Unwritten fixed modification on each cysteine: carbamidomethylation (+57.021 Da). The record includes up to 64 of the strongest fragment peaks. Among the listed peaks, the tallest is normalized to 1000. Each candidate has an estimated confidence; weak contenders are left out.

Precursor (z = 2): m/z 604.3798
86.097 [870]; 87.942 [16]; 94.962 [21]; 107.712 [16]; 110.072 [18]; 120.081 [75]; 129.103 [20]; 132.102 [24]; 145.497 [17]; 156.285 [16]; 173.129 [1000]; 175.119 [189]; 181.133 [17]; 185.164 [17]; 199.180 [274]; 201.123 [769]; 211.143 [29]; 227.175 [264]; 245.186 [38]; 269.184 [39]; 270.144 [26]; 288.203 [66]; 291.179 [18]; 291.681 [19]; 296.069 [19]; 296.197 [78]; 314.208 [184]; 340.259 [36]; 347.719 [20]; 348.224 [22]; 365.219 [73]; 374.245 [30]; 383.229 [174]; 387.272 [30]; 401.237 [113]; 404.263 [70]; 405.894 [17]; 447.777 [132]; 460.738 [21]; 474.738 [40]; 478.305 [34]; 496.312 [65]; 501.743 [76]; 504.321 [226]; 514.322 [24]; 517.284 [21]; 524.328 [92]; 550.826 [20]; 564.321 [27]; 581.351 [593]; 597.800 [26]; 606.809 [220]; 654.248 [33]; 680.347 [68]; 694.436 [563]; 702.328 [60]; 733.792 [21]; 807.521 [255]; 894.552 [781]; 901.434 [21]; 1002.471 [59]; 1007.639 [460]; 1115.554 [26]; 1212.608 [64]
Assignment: SILSLLGHVIR, probability 99%
Mods: none
Molecular formula: C55H98N16O14
Calculated monoisotopic mass: 1206.7448 Da
Precursor error: +0.2 ppm
Intensity explained: 84%
Bonds covered: 9 of 10
Protein: Hamartin (TSC1, Q92574)
Location: 88-98
Organism: Homo sapiens
Neutral mass: 1206.745 Da
Order taken from the database: S1-I2
Explained peaks:
175.119: y1 +R
288.203: y2 +I
387.272: y3 +V
524.328: y4 +H
581.351: y5 +G
291.179: y5^2+
694.436: y6 +L
347.719: y6^2+
807.521: y7 +L
404.263: y7^2+
894.552: y8 +S
447.777: y8^2+
1007.639: y9 +L
504.321: y9^2+
201.123: b2 +SI
314.208: b3 +L
401.237: b4 +S
514.322: b5 +L
564.321: y5-17
296.197: b3-18
383.229: b4-18
496.312: b5-18
173.129: a2
199.180: IL-28 internal
227.175: IL internal
86.097: imm(L/I)
110.072: imm(H)

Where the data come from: The sample originates from Homo sapiens. Recorded for this sample: run type: fraction series; strain: Hep3B; material: cells; health: hepatocellular carcinoma; method: Q Exactive, data-dependent LC-MS/MS; fraction: fraction 24. For these spectra the fragmentation method was HCD.